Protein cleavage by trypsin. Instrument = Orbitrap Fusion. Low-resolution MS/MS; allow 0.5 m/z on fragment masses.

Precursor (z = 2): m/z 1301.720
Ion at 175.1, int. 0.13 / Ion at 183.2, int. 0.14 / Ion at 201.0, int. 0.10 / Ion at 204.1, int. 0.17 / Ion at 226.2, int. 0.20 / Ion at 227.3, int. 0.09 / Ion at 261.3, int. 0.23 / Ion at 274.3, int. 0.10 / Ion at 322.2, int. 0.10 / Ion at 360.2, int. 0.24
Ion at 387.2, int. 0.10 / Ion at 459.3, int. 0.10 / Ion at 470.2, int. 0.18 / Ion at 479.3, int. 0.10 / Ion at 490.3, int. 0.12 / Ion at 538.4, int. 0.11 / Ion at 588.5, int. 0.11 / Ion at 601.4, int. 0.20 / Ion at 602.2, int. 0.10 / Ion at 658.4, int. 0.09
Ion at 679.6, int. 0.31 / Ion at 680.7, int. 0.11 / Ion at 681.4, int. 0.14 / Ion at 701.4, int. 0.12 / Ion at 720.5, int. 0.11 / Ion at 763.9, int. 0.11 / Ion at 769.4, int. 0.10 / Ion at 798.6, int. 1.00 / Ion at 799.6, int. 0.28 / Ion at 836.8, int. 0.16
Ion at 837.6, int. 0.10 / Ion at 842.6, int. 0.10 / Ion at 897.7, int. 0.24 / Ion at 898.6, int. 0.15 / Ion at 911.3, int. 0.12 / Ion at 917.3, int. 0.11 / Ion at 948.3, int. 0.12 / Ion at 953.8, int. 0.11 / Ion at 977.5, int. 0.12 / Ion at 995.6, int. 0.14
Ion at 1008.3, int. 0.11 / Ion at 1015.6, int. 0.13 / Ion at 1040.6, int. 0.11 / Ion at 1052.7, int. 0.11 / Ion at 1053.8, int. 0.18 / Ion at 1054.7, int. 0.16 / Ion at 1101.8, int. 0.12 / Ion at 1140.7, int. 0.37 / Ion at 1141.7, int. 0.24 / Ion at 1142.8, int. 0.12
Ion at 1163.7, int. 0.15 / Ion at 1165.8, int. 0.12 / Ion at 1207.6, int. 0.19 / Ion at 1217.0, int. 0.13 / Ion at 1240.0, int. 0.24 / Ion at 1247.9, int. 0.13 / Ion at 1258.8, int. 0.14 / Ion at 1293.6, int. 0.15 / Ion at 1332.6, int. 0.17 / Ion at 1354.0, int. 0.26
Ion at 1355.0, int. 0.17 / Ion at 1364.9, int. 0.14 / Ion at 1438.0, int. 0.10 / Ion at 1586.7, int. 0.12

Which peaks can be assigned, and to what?
y3 +VNK at 360.2 | y4 +V at 459.3 | y5 +E at 588.5 | y6 +L at 701.4 | y7 +P at 798.6 | y8 +V at 897.7 | y10 +GV at 1053.8 | y11 +S at 1140.7 | y13 +NV at 1354.0 | b7 at 720.5 | b6-H2O at 601.4 | a10 at 995.6 | y2 or b2 at 261.3 | b6-H2O M+1 at 602.2 | y7 M+1 at 799.6 | y8 M+1 at 898.6 | y11 M+1 at 1141.7 | y13 M+1 at 1355.0

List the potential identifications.
LFGSTITSTDLLNVSGVVPLEVVNK
Conf.: 0.99